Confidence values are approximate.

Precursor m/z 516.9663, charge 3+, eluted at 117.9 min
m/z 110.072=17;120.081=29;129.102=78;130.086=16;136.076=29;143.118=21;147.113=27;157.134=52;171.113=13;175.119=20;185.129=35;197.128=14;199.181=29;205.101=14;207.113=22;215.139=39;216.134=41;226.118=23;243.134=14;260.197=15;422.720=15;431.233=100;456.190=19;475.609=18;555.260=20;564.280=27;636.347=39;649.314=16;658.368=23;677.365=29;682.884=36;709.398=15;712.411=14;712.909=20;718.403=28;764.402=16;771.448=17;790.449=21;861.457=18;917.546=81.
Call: IATMSKPVYNAILK
Probability: 90%
Matched intensity: 40%
Bond coverage: 5 of 13
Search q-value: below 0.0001
Observed mass: 1547.877 Da
Stretches of unproven order: T3-K6, P7-I12
Matched peaks: 917.546 y8 | 129.102 y1-H2O | 157.134 a2 | 636.347 b12-H2O²⁺ | 682.884 y12²⁺ | 185.129 b2 | 136.076 Y immonium | 718.403 y13²⁺ | 147.113 y1 | 130.086 y1-NH3 | 709.398 y13-H2O²⁺ | 260.197 y2

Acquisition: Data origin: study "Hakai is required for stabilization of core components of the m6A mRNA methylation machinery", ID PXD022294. This one is from Drosophila melanogaster. The sample: strain: S2R+; material: cells; genotype: control knockdown (lacZ dsRNA). Proteolysis: trypsin. The measurements used Q Exactive Plus as the mass spectrometer and HCD for fragmentation.